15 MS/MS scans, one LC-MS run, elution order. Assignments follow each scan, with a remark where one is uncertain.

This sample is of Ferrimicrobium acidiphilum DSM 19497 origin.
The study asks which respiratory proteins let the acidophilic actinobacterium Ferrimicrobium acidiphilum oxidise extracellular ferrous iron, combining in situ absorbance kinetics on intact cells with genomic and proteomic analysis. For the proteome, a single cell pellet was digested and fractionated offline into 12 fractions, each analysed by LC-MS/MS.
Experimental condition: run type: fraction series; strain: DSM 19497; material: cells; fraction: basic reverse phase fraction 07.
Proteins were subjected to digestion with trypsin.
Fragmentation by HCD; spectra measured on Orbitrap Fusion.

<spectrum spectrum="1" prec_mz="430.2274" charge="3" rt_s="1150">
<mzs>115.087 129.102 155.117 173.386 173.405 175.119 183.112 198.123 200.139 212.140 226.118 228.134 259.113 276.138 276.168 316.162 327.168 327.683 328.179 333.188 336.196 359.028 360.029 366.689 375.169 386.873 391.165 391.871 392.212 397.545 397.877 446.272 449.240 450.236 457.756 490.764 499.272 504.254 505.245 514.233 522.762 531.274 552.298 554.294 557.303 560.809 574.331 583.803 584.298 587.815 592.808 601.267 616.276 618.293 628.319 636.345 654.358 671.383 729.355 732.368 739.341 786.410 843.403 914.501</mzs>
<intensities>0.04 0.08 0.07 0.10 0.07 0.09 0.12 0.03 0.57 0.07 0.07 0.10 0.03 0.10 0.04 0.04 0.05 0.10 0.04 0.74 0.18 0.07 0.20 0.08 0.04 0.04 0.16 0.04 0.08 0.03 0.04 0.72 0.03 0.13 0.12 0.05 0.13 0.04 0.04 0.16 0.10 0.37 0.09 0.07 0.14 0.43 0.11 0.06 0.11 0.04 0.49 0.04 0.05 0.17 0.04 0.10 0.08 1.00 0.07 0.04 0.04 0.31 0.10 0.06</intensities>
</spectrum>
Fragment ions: 175.12 is y1+; 276.17 is y2+; 333.19 is y3+; 446.27 is y4+; 574.33 is y5+; 671.38 is y6+; 336.20 is y6++; 786.41 is y7+; 914.50 is y8+; 457.76 is y8++; 531.27 is y9++; 587.82 is y10++; 392.21 is y10+++; 228.13 is b2+; 375.17 is b3+; 618.29 is b5+; 843.40 is b7+; 316.16 is y3-NH3+; 557.30 is y5-NH3+; 654.36 is y6-NH3+; 327.68 is y6-NH3++; 449.24 is y8-NH3++; 499.27 is y9-CH4SO++; 522.76 is y9-NH3++; 554.29 is b5-CH4SO+; 601.27 is b5-NH3+; 200.14 is a2+; 198.12 is int. PQ-CO; 226.12 is int. PQ; 276.14 is int. M[+15.9949]K; 391.17 is int. M[+15.9949]KD
Assignment: NLM[+15.9949]KDPQIGTR (confidence 0.99)
Formula: C53H93N17O18S
Theoretical neutral mass: 1287.6605 Da
Neutral mass: 1287.660 Da

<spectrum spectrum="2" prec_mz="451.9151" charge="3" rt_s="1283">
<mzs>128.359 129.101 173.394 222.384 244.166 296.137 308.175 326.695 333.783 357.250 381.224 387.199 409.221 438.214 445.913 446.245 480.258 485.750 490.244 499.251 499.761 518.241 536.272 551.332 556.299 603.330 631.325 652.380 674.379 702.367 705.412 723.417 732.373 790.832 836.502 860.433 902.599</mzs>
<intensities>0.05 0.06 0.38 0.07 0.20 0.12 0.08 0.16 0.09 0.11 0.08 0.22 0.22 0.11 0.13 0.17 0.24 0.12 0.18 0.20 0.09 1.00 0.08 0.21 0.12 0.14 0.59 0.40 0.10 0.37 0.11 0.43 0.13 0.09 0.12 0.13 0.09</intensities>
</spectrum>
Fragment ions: 244.17 is y2+; 357.25 is y3+; 551.33 is y5+; 652.38 is y6+; 326.70 is y6++; 723.42 is y7+; 836.50 is y8+; 387.20 is b3+; 518.24 is b4+; 631.33 is b5+; 702.37 is b6+; 860.43 is b8+; 499.25 is b9++; 129.10 is y1-H2O+; 705.41 is y7-H2O+; 490.24 is b9-H2O++; 603.33 is a5+; 445.91 is p-H2O+++; 446.25 is p-NH3+++; 296.14 is int. TGH; 308.18 is int. GHL; 409.22 is int. TGHL
Assignment: RETMLATGHLPK (confidence 0.99)
Formula: C58H100N18O17S
Theoretical neutral mass: 1352.7235 Da
Neutral mass: 1352.723 Da

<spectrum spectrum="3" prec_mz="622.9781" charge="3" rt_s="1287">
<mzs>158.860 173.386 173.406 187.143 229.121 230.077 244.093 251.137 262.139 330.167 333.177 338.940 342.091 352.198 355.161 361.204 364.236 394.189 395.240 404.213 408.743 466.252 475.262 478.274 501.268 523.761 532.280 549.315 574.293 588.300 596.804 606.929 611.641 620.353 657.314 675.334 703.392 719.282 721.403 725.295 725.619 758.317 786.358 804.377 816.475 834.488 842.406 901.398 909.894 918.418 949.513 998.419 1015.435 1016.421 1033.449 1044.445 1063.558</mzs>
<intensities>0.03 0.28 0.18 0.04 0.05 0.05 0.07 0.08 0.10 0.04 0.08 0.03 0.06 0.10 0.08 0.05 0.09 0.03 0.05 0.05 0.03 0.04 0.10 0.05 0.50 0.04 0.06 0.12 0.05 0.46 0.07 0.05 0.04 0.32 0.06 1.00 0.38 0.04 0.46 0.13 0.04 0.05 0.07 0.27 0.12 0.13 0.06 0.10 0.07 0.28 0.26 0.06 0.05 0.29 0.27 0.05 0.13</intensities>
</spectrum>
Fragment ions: 262.14 is y2+; 333.18 is y3+; 404.21 is y4+; 501.27 is y5+; 251.14 is y5++; 588.30 is y6+; 675.33 is y7+; 804.38 is y8+; 918.42 is y9+; 1033.45 is y10+; 364.24 is b3+; 478.27 is b4+; 549.32 is b5+; 620.35 is b6+; 721.40 is b7+; 361.20 is b7++; 834.49 is b8+; 949.51 is b9+; 475.26 is b9++; 1063.56 is b10+; 532.28 is b10++; 596.80 is b11++; 657.31 is y7-H2O+; 786.36 is y8-H2O+; 901.40 is y9-NH3+; 1015.44 is y10-H2O+; 1016.42 is y10-NH3+; 703.39 is b7-H2O+; 352.20 is b7-H2O++; 816.48 is b8-H2O+; 408.74 is b8-H2O++; 466.25 is b9-H2O++; 523.76 is b10-NH3++; 229.12 is int. LD; 230.08 is int. DN; 244.09 is int. NE; 330.17 is int. TLD; 355.16 is int. PAAD
Assignment: ILHNAATLDNESSPAADK (confidence 0.99)
Formula: C78H127N23O30
Theoretical neutral mass: 1865.9119 Da
Neutral mass: 1865.912 Da

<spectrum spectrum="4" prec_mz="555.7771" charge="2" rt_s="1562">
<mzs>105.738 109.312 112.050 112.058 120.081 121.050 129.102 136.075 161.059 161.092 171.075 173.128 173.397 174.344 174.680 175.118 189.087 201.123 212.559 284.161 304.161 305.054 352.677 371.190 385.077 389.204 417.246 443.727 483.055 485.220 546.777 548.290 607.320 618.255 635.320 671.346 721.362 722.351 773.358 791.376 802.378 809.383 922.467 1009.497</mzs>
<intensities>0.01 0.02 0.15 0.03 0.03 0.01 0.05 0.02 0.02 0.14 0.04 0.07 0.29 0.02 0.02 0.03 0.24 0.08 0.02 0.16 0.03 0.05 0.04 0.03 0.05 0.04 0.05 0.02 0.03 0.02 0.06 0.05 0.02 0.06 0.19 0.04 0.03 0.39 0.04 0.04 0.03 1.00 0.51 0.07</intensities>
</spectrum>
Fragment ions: 175.12 is y1+; 304.16 is y2+; 417.25 is y3+; 548.29 is y4+; 635.32 is y5+; 722.35 is y6+; 809.38 is y7+; 922.47 is y8+; 1009.50 is y9+; 189.09 is b2+; 389.20 is b4+; 352.68 is y6-H2O++; 791.38 is y7-H2O+; 171.08 is b2-H2O+; 284.16 is b3-H2O+; 371.19 is b4-H2O+; 161.09 is a2+; 546.78 is p-H2O++; 173.13 is int. SL-CO; 201.12 is int. SL
Assignment: TSLSSSMLER (confidence 0.99)
Formula: C44H79N13O18S
Theoretical neutral mass: 1109.5387 Da
Neutral mass: 1109.540 Da

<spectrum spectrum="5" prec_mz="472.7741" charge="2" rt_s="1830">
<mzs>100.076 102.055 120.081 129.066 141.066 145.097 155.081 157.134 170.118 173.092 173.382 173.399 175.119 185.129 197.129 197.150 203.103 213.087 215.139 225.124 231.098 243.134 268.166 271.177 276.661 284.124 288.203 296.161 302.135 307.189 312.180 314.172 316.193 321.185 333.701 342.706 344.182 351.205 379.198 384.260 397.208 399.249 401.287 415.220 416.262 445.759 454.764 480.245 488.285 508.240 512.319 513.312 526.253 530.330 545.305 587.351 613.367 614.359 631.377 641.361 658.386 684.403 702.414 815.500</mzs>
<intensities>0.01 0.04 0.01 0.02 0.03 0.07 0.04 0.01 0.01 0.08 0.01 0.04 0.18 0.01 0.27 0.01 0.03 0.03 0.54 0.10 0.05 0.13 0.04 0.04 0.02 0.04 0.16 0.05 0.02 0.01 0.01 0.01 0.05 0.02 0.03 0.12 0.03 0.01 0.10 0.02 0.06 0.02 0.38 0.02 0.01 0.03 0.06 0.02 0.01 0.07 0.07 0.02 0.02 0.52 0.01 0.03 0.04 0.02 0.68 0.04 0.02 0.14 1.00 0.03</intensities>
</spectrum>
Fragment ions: 175.12 is y1+; 288.20 is y2+; 401.29 is y3+; 530.33 is y4+; 631.38 is y5+; 316.19 is y5++; 702.41 is y6+; 815.50 is y7+; 243.13 is b2+; 314.17 is b3+; 415.22 is b4+; 271.18 is y2-NH3+; 384.26 is y3-NH3+; 512.32 is y4-H2O+; 613.37 is y5-H2O+; 307.19 is y5-H2O++; 684.40 is y6-H2O+; 342.71 is y6-H2O++; 399.25 is y7-H2O++; 225.12 is b2-H2O+; 296.16 is b3-H2O+; 397.21 is b4-H2O+; 526.25 is b5-H2O+; 102.06 is a1+; 215.14 is a2+; 145.10 is int. AT-CO; 155.08 is int. AT-H2O; 157.13 is int. LA-CO; 173.09 is int. AT; 185.13 is int. LA; 203.10 is int. TE-CO; 213.09 is int. TE-H2O; 231.10 is int. TE; 284.12 is int. ATE-H2O; 302.14 is int. ATE; 344.18 is int. TEL
Assignment: ELATELLR (confidence 0.99)
Formula: C41H73N11O14
Theoretical neutral mass: 943.5338 Da
Neutral mass: 943.534 Da

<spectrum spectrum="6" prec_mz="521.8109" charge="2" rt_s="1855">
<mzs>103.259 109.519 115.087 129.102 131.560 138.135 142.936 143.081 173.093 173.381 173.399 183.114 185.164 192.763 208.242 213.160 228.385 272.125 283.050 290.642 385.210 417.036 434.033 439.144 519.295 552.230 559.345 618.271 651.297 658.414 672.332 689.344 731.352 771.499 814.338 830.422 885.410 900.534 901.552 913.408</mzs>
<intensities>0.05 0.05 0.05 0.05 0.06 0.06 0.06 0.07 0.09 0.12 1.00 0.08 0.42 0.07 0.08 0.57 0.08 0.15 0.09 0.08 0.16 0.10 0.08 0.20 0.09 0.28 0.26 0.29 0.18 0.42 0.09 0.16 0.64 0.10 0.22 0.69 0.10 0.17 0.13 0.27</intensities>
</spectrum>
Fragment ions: 559.35 is y5+; 658.41 is y6+; 771.50 is y7+; 900.53 is y8+; 143.08 is b2+; 272.13 is b3+; 385.21 is b4+; 129.10 is y1-H2O+; 115.09 is a2+
Assignment: AAELVALEVK (confidence 0.90)
Formula: C47H83N11O15
Theoretical neutral mass: 1041.6070 Da
Neutral mass: 1041.607 Da

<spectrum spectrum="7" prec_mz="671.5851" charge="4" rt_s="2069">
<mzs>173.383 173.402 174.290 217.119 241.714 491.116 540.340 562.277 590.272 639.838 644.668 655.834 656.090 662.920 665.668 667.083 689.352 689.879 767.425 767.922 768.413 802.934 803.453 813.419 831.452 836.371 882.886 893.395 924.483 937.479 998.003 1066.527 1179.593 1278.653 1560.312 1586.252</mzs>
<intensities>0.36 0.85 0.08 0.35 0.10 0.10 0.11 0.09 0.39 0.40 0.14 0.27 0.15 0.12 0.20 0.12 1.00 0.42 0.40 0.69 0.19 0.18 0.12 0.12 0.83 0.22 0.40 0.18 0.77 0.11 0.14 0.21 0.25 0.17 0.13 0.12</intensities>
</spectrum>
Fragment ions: 937.48 is y8+; 1066.53 is y9+; 1179.59 is y10+; 1278.65 is y11+; 639.84 is y11++; 767.43 is y14++; 802.93 is y15++; 831.45 is y16++; 924.48 is y18++; 998.00 is y19++; 665.67 is y19+++; 590.27 is b5+; 836.37 is b7+; 893.40 is b8+; 562.28 is a5+; 667.08 is p-H2O++++; 767.92 is y14++ isotope
Assignment: NRDGFVM[+15.9949]GEGAGVVVLEDYDKAVAR (confidence 0.90)
Formula: C115H183N33O39S
Theoretical neutral mass: 2682.3072 Da
Neutral mass: 2682.311 Da

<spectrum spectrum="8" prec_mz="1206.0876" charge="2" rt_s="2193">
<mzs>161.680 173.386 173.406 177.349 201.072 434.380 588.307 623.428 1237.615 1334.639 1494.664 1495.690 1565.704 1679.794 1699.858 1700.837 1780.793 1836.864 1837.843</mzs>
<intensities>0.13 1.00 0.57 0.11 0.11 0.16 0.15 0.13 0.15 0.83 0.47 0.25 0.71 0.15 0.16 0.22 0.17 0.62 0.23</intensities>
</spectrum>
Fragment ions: 588.31 is y7+; 1334.64 is y14+; 1494.66 is y15+; 1565.70 is y16+; 1836.86 is y19+
Assignment: SVFGAIGTIAC[+57.0215]PSSTTC[+57.0215]LAGGQGAK (confidence 0.60)
Neutral mass: 2410.161 Da

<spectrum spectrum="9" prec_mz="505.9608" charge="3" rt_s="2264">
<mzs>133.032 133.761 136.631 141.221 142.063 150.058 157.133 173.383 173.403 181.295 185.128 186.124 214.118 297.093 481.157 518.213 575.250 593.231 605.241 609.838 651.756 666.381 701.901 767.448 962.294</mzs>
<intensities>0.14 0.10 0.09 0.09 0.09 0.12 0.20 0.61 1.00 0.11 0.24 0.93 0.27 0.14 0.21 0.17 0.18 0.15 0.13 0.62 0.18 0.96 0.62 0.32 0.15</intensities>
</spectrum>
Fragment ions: 767.45 is y7+; 609.84 is y12++; 666.38 is y13++; 701.90 is y14++; 185.13 is b2+; 157.13 is a2+; 214.12 is int. GVG
Assignment: IAIGSGHIFGVGLFK (confidence 0.90)
Formula: C73H114N18O17
Theoretical neutral mass: 1514.8609 Da
Neutral mass: 1514.861 Da

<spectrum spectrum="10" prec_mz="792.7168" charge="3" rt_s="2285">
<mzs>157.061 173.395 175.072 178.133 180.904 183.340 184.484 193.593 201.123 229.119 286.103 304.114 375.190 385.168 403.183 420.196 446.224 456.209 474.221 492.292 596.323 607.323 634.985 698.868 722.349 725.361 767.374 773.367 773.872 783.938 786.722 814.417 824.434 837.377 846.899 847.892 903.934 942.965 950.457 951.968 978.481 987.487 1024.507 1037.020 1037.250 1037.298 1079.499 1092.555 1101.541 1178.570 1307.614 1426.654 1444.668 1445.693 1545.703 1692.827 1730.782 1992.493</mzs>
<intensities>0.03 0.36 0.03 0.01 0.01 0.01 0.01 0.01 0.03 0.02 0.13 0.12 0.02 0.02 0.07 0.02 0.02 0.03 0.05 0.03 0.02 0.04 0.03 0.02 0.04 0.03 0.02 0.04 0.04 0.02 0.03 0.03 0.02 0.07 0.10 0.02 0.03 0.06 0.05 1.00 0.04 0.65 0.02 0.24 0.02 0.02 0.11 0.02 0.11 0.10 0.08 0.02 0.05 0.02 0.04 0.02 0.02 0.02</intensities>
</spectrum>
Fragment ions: 492.29 is y4+; 607.32 is y5+; 722.35 is y6+; 837.38 is y7+; 950.46 is y8+; 1079.50 is y9+; 1178.57 is y10+; 1307.61 is y11+; 1444.67 is y12+; 773.37 is y13++; 846.90 is y14++; 951.97 is y16++; 987.49 is y17++; 1037.02 is y18++; 1101.54 is y19++; 175.07 is b2+; 304.11 is b3+; 403.18 is b4+; 474.22 is b5+; 1426.65 is y12-H2O+; 942.97 is y16-H2O++; 978.48 is y17-H2O++; 157.06 is b2-H2O+; 286.10 is b3-H2O+; 385.17 is b4-H2O+; 456.21 is b5-H2O+; 375.19 is a4+; 446.22 is a5+; 786.72 is p-H2O+++; 201.12 is int. EV-CO; 229.12 is int. EV; 596.32 is int. PLFTH; 725.36 is int. PLFTHE; 773.87 is y13++ isotope
Assignment: SSEVAPLFTHEVEIDDDFVAR (confidence 0.99)
Formula: C105H158N26O37
Theoretical neutral mass: 2375.1281 Da
Neutral mass: 2375.129 Da

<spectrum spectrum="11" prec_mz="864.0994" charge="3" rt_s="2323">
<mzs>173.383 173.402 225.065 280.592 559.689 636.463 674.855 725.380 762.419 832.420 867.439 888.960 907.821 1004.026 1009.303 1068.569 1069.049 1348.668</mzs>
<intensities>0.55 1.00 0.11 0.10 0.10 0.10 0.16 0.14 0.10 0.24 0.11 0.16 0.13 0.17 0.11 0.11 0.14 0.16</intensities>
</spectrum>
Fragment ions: 867.44 is y8+; 674.86 is y13++; 725.38 is y14++; 832.42 is y16++; 888.96 is y17++; 1004.03 is y19++
Assignment: EPEVEMVLVDTPGLDVGHDQLAAR (confidence 0.90)
Formula: C111H180N30O39S
Theoretical neutral mass: 2589.2745 Da
Neutral mass: 2589.276 Da

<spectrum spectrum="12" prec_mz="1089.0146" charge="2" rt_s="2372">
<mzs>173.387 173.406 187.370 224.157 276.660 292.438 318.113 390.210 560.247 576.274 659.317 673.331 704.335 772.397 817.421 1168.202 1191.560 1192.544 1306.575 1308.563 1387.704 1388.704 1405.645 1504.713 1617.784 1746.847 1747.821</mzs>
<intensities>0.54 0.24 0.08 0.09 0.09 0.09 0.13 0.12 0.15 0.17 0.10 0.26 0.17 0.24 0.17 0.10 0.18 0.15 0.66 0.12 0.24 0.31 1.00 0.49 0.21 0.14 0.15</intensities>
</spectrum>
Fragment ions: 390.21 is y4+; 576.27 is y6+; 704.34 is y7+; 817.42 is y8+; 1191.56 is y11+; 1306.58 is y12+; 1405.65 is y13+; 1504.71 is y14+; 1617.78 is y15+; 1746.85 is y16+; 318.11 is b3+; 560.25 is b5+; 673.33 is b6+; 772.40 is b7+
Assignment: MGEIELVVDC[+57.0215]DVIQADGGTR (confidence 0.99)
Formula: C89H149N25O34S2
Theoretical neutral mass: 2176.0140 Da
Neutral mass: 2176.015 Da

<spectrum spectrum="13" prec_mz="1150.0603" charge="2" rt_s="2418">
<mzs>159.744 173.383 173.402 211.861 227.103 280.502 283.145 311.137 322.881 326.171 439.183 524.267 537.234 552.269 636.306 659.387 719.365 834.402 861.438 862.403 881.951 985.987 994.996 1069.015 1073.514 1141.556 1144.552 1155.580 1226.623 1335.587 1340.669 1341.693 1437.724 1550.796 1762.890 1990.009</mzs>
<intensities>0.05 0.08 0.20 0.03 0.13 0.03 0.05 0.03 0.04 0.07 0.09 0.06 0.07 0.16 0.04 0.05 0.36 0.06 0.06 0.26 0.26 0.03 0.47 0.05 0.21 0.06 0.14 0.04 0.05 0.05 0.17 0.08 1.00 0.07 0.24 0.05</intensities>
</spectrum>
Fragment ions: 861.44 is y7+; 1073.51 is y9+; 1144.55 is y10+; 1340.67 is y12+; 1437.72 is y13+; 719.37 is y13++; 1550.80 is y14+; 1762.89 is y16+; 881.95 is y16++; 995.00 is y18++; 311.14 is b2+; 537.23 is b4+; 862.40 is b7+; 1155.58 is b10+; 1226.62 is b11+; 985.99 is y18-H2O++; 283.15 is a2+; 834.40 is a7+; 1141.56 is p-NH3++; 227.10 is int. PE; 326.17 is int. PDL; 439.18 is int. PEPD; 552.27 is int. PEPDL
Assignment: YFPEPDLPPVAPDSDLIEER (confidence 0.90)
Formula: C105H155N23O35
Theoretical neutral mass: 2298.1056 Da
Neutral mass: 2298.106 Da

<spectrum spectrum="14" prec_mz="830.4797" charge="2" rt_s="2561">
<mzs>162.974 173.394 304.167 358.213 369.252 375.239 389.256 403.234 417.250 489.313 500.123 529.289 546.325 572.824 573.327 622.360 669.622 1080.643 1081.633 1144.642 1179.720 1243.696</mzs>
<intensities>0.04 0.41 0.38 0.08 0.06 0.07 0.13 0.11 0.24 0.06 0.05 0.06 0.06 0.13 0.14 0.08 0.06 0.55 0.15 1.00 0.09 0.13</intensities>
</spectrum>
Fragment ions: 546.33 is y6+; 1144.64 is y12+; 572.82 is y12++; 1243.70 is y13+; 622.36 is y13++; 304.17 is b3+; 417.25 is b4+; 1080.64 is y12-CH4SO+; 1179.72 is y13-CH4SO+; 389.26 is a4+; 369.25 is int. GVIV; 573.33 is y12++ isotope
Assignment: FGVIVPVM[+15.9949]ALAGSLAAK (confidence 0.90)
Formula: C77H130N18O20S
Theoretical neutral mass: 1658.9430 Da
Neutral mass: 1658.945 Da

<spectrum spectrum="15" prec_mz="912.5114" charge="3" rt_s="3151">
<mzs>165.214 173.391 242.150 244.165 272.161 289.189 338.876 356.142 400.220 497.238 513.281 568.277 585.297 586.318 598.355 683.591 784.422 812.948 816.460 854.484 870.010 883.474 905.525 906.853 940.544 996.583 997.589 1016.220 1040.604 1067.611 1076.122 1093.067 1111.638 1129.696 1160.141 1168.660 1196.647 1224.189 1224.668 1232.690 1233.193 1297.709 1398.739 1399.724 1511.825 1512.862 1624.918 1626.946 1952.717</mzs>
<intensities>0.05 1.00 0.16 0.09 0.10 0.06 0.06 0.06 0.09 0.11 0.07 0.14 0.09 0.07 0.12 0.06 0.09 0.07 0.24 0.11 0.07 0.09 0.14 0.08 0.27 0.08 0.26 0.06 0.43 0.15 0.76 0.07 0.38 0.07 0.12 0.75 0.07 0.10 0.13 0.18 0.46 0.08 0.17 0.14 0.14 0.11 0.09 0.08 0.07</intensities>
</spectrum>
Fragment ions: 244.17 is y2+; 598.36 is y5+; 784.42 is y7+; 883.47 is y8+; 996.58 is y9+; 1067.61 is y10+; 1196.65 is y11+; 1297.71 is y12+; 1398.74 is y13+; 1511.83 is y14+; 1624.92 is y15+; 812.95 is y15++; 940.54 is y18++; 1040.60 is y20++; 1076.12 is y21++; 1111.64 is y22++; 1168.66 is y23++; 1232.69 is y24++; 272.16 is b3+; 400.22 is b4+; 585.30 is b6+; 1160.14 is y23-NH3++; 1224.19 is y24-NH3++; 497.24 is b5-NH3+; 568.28 is b6-NH3+; 906.85 is p-NH3+++; 242.15 is int. LQ; 1233.19 is y24++ isotope
Assignment: SALQNAASIAALLLTTEALVADKPEPK (confidence 0.99)
Formula: C121H207N31O40
Theoretical neutral mass: 2734.5117 Da
Neutral mass: 2734.512 Da